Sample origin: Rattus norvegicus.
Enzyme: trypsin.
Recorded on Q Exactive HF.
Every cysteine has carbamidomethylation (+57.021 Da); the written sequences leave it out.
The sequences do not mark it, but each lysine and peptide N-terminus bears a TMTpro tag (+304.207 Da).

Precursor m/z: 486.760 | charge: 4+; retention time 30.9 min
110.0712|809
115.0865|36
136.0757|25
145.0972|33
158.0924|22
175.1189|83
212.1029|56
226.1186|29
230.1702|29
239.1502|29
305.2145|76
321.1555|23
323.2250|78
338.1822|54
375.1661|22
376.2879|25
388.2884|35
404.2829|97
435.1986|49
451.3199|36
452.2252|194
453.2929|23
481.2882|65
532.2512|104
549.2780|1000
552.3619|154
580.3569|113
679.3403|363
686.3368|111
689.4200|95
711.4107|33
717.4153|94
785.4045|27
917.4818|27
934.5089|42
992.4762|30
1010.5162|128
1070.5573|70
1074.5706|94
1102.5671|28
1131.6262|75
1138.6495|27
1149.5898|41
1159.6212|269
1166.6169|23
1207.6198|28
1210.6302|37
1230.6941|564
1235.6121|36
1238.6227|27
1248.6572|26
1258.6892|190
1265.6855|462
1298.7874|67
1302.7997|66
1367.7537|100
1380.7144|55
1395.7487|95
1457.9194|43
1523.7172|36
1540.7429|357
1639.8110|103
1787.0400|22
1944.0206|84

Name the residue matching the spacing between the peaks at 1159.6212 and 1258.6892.
The step is 99.0680; valine (V) has residue mass 99.0684 and matches it.

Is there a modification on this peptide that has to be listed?
No reportable modification.

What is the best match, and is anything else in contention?
* VCDVRPQVHPNYR 99%

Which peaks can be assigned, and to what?
175.12 (y1), 338.18 (y2), 452.23 (y3), 549.28 (y4), 686.34 (y5), 785.40 (y6), 1010.52 (y8), 1166.62 (y9), 1265.69 (y10), 1380.71 (y11), 1540.74 (y12), 404.28 (b1), 679.34 (b3), 934.51 (b5), 1159.62 (b7), 1258.69 (b8), 1395.75 (b9), 158.09 (y1-NH3), 321.16 (y2-NH3), 435.20 (y3-NH3), 532.25 (y4-NH3), 1149.59 (y9-NH3), 1248.66 (y10-NH3), 1523.72 (y12-NH3), 917.48 (b5-NH3), 376.29 (a1), 1131.63 (a7), 1230.69 (a8), 1367.75 (a9), 1944.02 (p), 212.10 (internal-PN), 226.12 (internal-PQ), 375.17 (internal-PNY), 481.29 (internal-VRPQ), 110.07 (immonium H), 136.08 (immonium Y), 305.21 (cleaved tag)

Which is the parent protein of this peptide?
V-type proton ATPase subunit G (Atp6v1g2, F7EMR7), residues 103 to 115 (other genes whose proteins hold it: 1).

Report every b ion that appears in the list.
b1, b3, b5, b7, b8 and b9.